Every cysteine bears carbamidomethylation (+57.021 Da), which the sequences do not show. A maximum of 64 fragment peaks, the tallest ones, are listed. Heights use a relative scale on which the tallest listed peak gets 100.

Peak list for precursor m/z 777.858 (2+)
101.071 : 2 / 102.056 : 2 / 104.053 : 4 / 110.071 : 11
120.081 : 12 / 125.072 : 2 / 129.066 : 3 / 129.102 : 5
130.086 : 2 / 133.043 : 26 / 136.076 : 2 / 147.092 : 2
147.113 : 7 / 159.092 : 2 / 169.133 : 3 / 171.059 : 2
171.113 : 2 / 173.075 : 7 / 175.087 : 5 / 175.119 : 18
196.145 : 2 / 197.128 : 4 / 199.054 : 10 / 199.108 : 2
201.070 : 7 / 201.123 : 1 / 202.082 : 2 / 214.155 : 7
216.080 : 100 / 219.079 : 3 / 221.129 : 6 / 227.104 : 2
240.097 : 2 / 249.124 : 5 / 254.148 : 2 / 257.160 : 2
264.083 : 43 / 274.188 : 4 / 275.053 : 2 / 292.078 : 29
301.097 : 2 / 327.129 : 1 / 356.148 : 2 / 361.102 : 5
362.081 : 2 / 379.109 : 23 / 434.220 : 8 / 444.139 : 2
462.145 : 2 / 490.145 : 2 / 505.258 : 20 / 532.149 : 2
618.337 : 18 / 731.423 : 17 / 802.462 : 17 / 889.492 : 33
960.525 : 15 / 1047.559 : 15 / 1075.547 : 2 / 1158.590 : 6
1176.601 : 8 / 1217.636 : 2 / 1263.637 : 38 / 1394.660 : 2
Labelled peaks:
* 175.119 = y1 +R
* 274.188 = y2 +V
* 434.220 = y3 +C
* 505.258 = y4 +A
* 618.337 = y5 +L
* 731.423 = y6 +L
* 802.462 = y7 +A
* 889.492 = y8 +S
* 960.525 = y9 +A
* 1047.559 = y10 +S
* 1176.601 = y11 +T[Formyl]
* 1263.637 = y12 +S
* 1394.660 = y13 +M
* 292.078 = b2 +CM
* 379.109 = b3 +S
* 257.160 = y2-NH3
* 1158.590 = y11-H2O
* 361.102 = b3-H2O
* 490.145 = b4-H2O
* 133.043 = a1
* 264.083 = a2
* 201.070 = int. MS-H2O
* 219.079 = int. MS
* 104.053 = M immonium
Best hit: CMST[Formyl]SASALLACVR
Confidence: 0.80
Next best: CMSTS[Formyl]ASALLACVR (0.05)
Positional isomers that this scan does not fully resolve.
Protein match: Talin rod domain-containing protein 1 (TLNRD1, Q9H1K6)

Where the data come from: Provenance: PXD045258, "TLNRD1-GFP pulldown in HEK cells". The sample comes from Homo sapiens. Sample details: strain: HEK293T; material: cell lysate; genotype: transient expression of GFP-TLNRD1; treatment: GFP-TLNRD1 bait; medium: DMEM with 10% fetal bovine serum; extract: GFP-Trap pulldown. The protease here was trypsin. Fragment spectra were generated by HCD and measured on Orbitrap Fusion Lumos.